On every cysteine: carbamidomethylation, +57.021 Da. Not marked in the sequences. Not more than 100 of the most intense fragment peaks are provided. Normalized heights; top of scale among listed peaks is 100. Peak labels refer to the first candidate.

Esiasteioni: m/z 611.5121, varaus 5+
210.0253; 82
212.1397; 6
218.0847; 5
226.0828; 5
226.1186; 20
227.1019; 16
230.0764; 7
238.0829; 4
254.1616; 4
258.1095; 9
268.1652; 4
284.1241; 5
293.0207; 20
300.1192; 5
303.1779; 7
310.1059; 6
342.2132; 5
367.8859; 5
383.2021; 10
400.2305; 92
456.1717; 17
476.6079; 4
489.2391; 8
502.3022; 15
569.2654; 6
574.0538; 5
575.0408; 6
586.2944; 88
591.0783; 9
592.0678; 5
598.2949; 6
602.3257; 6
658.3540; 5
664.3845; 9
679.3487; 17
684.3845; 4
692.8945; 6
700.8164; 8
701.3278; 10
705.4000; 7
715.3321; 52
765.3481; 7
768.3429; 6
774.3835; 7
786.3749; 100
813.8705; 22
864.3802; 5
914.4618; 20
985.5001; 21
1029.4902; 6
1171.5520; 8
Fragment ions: 303.1779 = y2 +QR, 400.2305 = y3 +P, 586.2944 = y5 +GE, 715.3321 = y6 +E, 786.3749 = y7 +A, 914.4618 = y8 +K, 985.5001 = y9 +A, 1171.5520 = y11 +GE, 700.8164 = y14++ +GGD, 765.3481 = y15++ +E, 813.8705 = y16++ +P, 864.3802 = y17++ +T, 254.1616 = b2 +RP, 367.8859 = b9+++, 476.6079 = b12+++ +PQT, 383.2021 = y3-NH3, 569.2654 = y5-NH3, 705.4000 = b12-H2O++, 226.1186 = PQ internal, 227.1019 = PE internal, 230.0764 = GGD internal, 258.1095 = GEA internal, 284.1241 = PEG internal, 456.1717 = PEGGD internal
Possible peptides:
#1 RPFRPRPPPPQTPEGGDGEAKAEGEPQR - 99%
Intensity explained: 67%
Bond coverage: 14 of 27
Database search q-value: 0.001

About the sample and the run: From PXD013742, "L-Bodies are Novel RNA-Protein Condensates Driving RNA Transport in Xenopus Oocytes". The sample comes from Xenopus laevis. The sample: material: oocyte lysate, cross-linked, size-exclusion void-volume fractions; time: stage II oocyte; treatment: control IgG immunoprecipitation. The proteins underwent trypsin digestion. The mass spectrometer was Q Exactive.